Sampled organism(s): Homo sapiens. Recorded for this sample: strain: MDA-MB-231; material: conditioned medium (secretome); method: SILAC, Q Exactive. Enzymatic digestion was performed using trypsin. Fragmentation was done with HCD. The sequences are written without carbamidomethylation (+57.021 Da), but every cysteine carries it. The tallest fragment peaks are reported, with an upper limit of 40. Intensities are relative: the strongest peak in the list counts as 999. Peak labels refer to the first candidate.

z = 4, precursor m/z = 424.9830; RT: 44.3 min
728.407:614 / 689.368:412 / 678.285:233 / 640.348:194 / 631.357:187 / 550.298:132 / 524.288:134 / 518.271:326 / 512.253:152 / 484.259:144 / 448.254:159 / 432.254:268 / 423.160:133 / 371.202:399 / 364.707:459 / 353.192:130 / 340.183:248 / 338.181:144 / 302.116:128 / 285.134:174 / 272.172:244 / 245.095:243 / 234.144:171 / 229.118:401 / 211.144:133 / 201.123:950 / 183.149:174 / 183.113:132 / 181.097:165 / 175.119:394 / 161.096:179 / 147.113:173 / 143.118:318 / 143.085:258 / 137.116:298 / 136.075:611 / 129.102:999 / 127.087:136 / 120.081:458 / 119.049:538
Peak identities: y1 (147.113), y2 (234.144), y3 (371.202), y4 (518.271), y5 (631.357), y6 (728.407), y6²⁺ (364.707), b2 (229.118), y1-H2O (129.102), y3-H2O (353.192), a2 (201.123), int(PM[Oxidation]G) (302.116), int(PM[Oxidation]GPL) (512.253), int(PM[Oxidation]GPLK) (640.348), Imm-F (120.081)
Match: VEPM[Oxidation]GPLKTPLFHSK
Match confidence: 0.99
Chemical formula: C78H125N19O21S
Backbone bonds with an ion: 7 of 14
Species: Homo sapiens
Observed mass: 1695.903 Da
Order not shown by the fragments: V1-E2, P3-T9